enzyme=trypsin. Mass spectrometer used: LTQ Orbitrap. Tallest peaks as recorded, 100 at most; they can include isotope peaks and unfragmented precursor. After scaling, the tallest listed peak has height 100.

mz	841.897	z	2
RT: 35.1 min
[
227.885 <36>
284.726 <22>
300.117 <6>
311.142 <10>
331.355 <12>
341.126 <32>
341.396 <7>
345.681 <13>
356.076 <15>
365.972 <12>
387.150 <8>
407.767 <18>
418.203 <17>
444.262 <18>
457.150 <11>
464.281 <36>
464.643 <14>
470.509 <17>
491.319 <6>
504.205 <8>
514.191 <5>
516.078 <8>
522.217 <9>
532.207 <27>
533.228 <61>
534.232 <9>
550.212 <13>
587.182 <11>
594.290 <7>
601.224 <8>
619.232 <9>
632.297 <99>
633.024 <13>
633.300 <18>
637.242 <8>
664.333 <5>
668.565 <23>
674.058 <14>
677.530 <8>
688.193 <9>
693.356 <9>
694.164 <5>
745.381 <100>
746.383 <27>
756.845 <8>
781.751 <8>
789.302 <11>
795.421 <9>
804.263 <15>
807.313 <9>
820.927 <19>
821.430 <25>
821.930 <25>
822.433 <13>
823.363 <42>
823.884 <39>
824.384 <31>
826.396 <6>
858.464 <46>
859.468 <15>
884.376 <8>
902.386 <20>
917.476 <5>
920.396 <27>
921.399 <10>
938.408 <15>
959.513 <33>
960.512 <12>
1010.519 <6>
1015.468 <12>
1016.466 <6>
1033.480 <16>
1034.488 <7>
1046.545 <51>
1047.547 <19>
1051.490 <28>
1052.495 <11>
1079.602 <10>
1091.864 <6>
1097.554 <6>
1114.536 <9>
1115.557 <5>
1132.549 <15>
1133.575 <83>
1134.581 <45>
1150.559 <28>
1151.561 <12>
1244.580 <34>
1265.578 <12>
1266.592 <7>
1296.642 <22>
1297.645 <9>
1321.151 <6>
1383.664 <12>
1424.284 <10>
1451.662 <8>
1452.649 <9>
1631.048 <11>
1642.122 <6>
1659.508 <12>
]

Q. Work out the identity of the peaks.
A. 418.203: y4; 533.228: y5; 632.297: y6; 745.381: y7; 858.464: y8; 959.513: y9; 1046.545: y10; 1133.575: y11; 1296.642: y12; 1383.664: y13; 300.117: b3; 387.150: b4; 550.212: b5; 637.242: b6; 938.408: b9; 1051.490: b10; 1150.559: b11; 1265.578: b12; 1451.662: b14; 1115.557: y11-H2O; 532.207: b5-H2O; 619.232: b6-H2O; 807.313: b8-H2O; 920.396: b9-H2O; 1033.480: b10-H2O; 1132.549: b11-H2O; 522.217: a5; 534.232: y5 13C; 633.300: y6 13C; 746.383: y7 13C; 859.468: y8 13C; 921.399: b9-H2O 13C; 960.512: y9 13C; 1034.488: b10-H2O 13C; 1047.547: y10 13C; 1052.495: b10 13C; 1134.581: y11 13C; 1151.561: b11 13C; 1266.592: b12 13C; 1297.645: y12 13C

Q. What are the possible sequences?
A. SPDSYSSTLIVDADGR
Confidence: 0.99

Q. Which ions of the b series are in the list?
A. b3, b4, b5, b6, b9, b10, b11, b12 and b14.

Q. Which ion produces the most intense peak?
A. m/z 745.381: y7, the last 7 residues (IVDADGR), charge 1+.

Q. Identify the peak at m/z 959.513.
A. The signal at m/z 959.513 corresponds to y9, namely the last 9 residues (TLIVDADGR), charge 1+.

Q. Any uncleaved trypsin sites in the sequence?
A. No missed cleavages.